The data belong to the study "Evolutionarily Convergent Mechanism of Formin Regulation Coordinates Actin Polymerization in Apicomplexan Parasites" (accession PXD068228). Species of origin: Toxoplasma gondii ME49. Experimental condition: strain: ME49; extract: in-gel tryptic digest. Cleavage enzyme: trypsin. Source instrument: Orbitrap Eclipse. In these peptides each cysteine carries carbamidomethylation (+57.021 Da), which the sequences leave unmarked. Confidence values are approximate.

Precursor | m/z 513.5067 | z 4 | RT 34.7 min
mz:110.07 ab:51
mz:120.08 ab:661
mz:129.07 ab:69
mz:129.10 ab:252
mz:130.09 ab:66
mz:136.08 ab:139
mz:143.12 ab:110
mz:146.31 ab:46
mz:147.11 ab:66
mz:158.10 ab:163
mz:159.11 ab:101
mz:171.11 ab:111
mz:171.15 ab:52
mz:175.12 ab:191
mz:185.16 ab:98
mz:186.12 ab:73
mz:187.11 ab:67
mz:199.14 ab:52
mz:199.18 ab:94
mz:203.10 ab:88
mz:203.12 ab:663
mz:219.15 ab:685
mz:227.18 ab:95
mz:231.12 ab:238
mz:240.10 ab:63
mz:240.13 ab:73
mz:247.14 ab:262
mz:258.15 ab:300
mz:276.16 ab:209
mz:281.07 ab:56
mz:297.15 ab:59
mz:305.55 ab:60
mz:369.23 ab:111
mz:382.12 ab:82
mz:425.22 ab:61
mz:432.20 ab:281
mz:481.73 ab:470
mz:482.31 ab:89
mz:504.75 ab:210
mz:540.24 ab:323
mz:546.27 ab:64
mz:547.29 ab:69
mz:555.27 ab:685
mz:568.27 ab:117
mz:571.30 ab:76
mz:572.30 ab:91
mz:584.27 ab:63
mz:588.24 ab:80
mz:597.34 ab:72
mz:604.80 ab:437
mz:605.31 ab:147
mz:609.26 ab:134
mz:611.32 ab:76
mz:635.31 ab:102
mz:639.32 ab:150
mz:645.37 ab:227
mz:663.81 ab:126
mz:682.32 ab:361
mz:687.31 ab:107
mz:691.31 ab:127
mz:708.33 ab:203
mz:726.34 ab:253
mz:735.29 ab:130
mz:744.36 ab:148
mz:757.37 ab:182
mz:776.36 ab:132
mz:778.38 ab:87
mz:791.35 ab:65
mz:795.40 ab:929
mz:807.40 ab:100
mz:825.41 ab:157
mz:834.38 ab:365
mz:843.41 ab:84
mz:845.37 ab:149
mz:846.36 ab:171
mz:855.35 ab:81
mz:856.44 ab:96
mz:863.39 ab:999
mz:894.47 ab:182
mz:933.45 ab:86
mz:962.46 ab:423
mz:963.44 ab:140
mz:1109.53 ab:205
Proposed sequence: EQGKDVSVVFVSNDRDEK
Est. probability: 99%
Alternatives: none close
Modified residues: none
Elemental formula: C86H139N25O33
Cleavages seen: 9 of 17
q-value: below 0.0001
Protein match: Apicoplast-associated thioredoxin family protein Atrx1 (TGME49_312110, S8EUK3)
Taxon: Toxoplasma gondii
Measured neutral mass: 2049.998 Da
Residues whose order the peaks leave open: E1-S7, N13-D14, R15-D16
What each peak is:
- imm F, 120.08
- y1-H2O, 129.10
- y1-NH3, 130.09
- y1, 147.11
- VS-CO internal, 159.11
- GK internal, 186.12
- VS internal, 187.11
- VV internal, 199.14
- VF-CO internal, 219.15
- b2-H2O, 240.10
- VF internal, 247.14
- y2-H2O, 258.15
- y2, 276.16
- b4-H2O, 425.22
- y7²⁺, 432.20
- y8²⁺, 481.73
- b5-H2O, 540.24
- y4, 547.29
- y9²⁺, 555.27
- y10²⁺, 604.80
- b6-H2O, 639.32
- b7-H2O, 726.34
- b7, 744.36
- y6, 776.36
- b8-H2O, 825.41
- y7-H2O, 845.37
- y7-NH3, 846.36
- y7, 863.39
- y8, 962.46
- y9, 1109.53